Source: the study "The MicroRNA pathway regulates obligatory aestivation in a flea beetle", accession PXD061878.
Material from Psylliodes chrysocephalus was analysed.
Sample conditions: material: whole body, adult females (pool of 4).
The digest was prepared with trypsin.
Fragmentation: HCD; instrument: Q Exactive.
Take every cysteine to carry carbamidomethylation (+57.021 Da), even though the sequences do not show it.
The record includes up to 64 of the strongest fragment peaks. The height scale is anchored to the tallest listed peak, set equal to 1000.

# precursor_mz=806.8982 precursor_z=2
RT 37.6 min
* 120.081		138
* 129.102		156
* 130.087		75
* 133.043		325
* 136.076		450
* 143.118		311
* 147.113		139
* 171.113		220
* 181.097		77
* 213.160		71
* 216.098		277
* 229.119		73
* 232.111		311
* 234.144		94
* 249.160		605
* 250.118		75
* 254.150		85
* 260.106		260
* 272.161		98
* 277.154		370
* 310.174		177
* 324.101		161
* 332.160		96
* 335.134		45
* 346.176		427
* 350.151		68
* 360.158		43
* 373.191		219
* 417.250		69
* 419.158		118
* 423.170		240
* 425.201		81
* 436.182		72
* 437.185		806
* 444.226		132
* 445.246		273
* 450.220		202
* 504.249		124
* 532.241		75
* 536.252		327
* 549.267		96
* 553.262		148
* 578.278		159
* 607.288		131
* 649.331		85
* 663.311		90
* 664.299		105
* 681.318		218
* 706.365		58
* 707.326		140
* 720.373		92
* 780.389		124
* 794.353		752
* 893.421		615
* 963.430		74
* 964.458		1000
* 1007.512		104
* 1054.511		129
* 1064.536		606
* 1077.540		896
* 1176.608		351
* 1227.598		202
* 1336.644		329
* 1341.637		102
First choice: IYCVLAVSEQSESK
Estimated confidence: confident
Chemical formula: C69H113N17O25S
Theoretical neutral mass: 1611.7814 Da
Mass error: +0.3 ppm
Explained intensity: 70%
Protein match: Uncharacterized protein (PSYICH_LOCUS6262, A0A9P0GD61)
Protein positions: 74-87
Taxon: Psylliodes chrysocephalus
Observed mass: 1611.782 Da
Ion assignments: 129.102 -> y1-H2O; 130.087 -> y1-NH3; 133.043 -> imm(C(cam)); 136.076 -> imm(Y); 143.118 -> int AV-CO; 147.113 -> y1; 171.113 -> int AV; 213.160 -> int VL; 216.098 -> int QS; 232.111 -> int CV-CO; 234.144 -> y2; 249.160 -> a2; 260.106 -> int CV; 277.154 -> b2; 324.101 -> int YC; 373.191 -> int CVL; 423.170 -> int YCV; 437.185 -> b3; 444.226 -> int CVLA; 450.220 -> y4; 536.252 -> b4; 578.278 -> y5; 649.331 -> b5; 707.326 -> y6; 720.373 -> b6; 794.353 -> y7; 893.421 -> y8; 964.458 -> y9; 1077.540 -> y10; 1176.608 -> y11; 1336.644 -> y12